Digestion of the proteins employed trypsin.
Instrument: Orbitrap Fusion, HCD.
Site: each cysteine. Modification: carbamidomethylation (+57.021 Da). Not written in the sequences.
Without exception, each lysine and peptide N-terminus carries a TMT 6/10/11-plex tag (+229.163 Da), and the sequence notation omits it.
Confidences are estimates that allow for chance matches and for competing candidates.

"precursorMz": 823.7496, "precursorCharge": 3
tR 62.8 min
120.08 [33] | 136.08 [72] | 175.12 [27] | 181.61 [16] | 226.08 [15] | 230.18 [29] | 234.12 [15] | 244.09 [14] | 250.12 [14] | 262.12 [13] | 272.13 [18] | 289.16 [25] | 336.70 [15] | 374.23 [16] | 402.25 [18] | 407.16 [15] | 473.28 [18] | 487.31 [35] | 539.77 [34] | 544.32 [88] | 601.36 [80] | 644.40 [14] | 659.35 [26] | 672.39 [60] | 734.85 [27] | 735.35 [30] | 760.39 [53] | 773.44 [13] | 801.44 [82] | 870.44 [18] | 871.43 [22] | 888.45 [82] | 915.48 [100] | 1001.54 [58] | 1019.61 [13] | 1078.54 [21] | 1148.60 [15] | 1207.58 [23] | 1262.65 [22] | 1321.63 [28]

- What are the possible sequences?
  SGLNAENYENFIQTDAAINR, probability 99%

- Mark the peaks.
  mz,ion
120.08,imm(F)
136.08,imm(Y)
175.12,y1
226.08,int. EN-H2O
234.12,int. NF-CO
244.09,int. EN
262.12,int. NF
272.13,y2-NH3
289.16,y2
402.25,y3
407.16,int. ENY
473.28,y4
544.32,y5
601.36,b4
659.35,y6
672.39,b5
760.39,y7
801.44,b6
870.44,y8-H2O
871.43,y8-NH3
888.45,y8
915.48,b7
1001.54,y9
1078.54,b8
1148.60,y10
1207.58,b9
1262.65,y11
1321.63,b10